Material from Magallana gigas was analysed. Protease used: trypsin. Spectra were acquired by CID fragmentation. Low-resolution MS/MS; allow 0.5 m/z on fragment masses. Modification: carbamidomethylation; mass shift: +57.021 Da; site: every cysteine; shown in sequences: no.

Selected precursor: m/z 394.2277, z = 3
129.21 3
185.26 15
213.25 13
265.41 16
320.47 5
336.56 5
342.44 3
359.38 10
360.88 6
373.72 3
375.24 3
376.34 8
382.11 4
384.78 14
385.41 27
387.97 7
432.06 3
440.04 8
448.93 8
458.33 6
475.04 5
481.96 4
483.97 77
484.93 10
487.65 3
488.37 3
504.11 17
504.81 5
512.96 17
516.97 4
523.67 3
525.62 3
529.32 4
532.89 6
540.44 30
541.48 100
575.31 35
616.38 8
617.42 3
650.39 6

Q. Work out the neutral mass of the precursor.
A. The m/z less the proton mass (1.00728), all multiplied by 3, is 1179.661 Da.

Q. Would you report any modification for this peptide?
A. Modifications to report: none.

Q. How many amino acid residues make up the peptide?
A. The peptide has 11 residues.

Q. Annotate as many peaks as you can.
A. 384.78 = y7(2+) | 448.93 = y8(2+) | 504.11 = y9-18(2+) or y9-17(2+) | 512.96 = y9(2+) | 540.44 = y5 | 541.48 = y10(2+)

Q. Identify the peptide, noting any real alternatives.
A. {"VGQQEVPKPAK": "99%"}

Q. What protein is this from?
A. Eukaryotic translation initiation factor 5 (A0A8W8HVV0), residues 419 to 429.